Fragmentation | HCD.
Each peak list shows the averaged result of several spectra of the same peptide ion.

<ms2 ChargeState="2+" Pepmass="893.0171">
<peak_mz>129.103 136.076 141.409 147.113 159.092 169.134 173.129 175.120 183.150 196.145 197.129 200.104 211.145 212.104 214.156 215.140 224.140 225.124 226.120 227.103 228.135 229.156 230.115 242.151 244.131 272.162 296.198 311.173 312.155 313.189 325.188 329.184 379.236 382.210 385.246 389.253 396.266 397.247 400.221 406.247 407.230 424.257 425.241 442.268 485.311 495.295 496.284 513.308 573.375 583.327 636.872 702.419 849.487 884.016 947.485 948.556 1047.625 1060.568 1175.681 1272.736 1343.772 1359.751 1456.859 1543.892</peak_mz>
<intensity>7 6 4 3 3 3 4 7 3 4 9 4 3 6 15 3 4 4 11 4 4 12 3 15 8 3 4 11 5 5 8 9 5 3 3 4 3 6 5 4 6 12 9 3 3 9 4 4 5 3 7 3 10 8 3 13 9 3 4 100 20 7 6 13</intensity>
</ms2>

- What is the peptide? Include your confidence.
  * QLSLAPQVVFEAILTR [99%]

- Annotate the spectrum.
  y11	1272.74
y12	1343.77
a2	214.16
b2	242.15
y8	948.56
y14	1543.89
b4-H2O	424.26
internal PQ	226.12
b3-H2O	311.17
y7	849.49
b3	329.18
b5-H2O	495.30
b4-NH3	425.24
y9	1047.63
internal LT-H2O	197.13
internal PQV	325.19
p-H2O²⁺	884.02
y11²⁺	636.87
y1	175.12
y13	1456.86
y5	573.38
b3-NH3	312.16
b5	513.31
b2-H2O	224.14
y3	389.25
b5-NH3	496.28
y10	1175.68
internal QV	228.14
b2-NH3	225.12
internal LT	215.14
y6	702.42
b4	442.27
internal LSLA	385.25
internal SLA	272.16
y4-NH3	485.31

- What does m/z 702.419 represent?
  The ion observed at m/z 702.419 is y6. It represents the last 6 residues (EAILTR), charge 1+.

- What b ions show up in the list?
  b2, b3, b4 and b5.

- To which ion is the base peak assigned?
  m/z 1272.736 is assigned as y11, that is, the last 11 residues (PQVVFEAILTR), charge 1+.